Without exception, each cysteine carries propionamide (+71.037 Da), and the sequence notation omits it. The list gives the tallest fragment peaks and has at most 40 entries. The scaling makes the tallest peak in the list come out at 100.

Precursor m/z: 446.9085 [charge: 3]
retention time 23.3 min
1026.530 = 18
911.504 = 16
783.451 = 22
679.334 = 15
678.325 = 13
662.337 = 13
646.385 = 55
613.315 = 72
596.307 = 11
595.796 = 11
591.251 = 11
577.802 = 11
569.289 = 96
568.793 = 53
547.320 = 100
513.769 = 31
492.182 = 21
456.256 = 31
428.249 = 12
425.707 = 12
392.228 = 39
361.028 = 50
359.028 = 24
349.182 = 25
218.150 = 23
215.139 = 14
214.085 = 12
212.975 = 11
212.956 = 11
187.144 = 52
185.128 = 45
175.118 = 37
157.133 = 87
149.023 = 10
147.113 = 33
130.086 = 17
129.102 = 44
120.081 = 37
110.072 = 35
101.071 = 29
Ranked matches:
1) LAQDGAHVVVSSR	99%
PTMs: none | Chemical formula: C56H95N19O19 | Share of listed intensity explained: 64% | Bonds covered: 9 of 12 | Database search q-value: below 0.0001 | Taxon: Bos taurus | Neutral mass: 1337.704 Da
Ions assigned:
1026.530 = 18 [y10]
911.504 = 16 [y9]
783.451 = 22 [y7]
679.334 = 15 [unknown]
678.325 = 13 [unknown]
662.337 = 13 [unknown]
646.385 = 55 [y6]
613.315 = 72 [y12²⁺]
596.307 = 11 [unknown]
595.796 = 11 [unknown]
591.251 = 11 [unknown]
577.802 = 11 [y11²⁺]
569.289 = 96 [y11-NH3²⁺]
568.793 = 53 [y11-H2O²⁺]
547.320 = 100 [y5]
513.769 = 31 [y10²⁺]
492.182 = 21 [unknown]
456.256 = 31 [y9²⁺]
428.249 = 12 [unknown]
425.707 = 12 [unknown]
392.228 = 39 [y7²⁺]
361.028 = 50 [unknown]
359.028 = 24 [unknown]
349.182 = 25 [y3]
218.150 = 23 [unknown]
215.139 = 14 [unknown]
214.085 = 12 [unknown]
212.975 = 11 [unknown]
212.956 = 11 [unknown]
187.144 = 52 [unknown]
185.128 = 45 [b2]
175.118 = 37 [y1]
157.133 = 87 [a2]
149.023 = 10 [unknown]
147.113 = 33 [unknown]
130.086 = 17 [unknown]
129.102 = 44 [unknown]
120.081 = 37 [unknown]
110.072 = 35 [immonium H]
101.071 = 29 [immonium Q]

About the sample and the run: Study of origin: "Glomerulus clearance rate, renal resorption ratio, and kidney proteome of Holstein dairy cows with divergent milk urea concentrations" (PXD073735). Derived from Bos taurus. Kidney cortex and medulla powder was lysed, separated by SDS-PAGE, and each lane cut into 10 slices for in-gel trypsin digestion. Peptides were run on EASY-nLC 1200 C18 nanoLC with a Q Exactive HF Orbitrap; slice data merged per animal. Recorded for this sample: strain: German Holstein; material: kidney cortex and medulla; medium: total mixed ration, 15% crude protein. Proteins were cut into peptides with trypsin. Acquired on Q Exactive HF.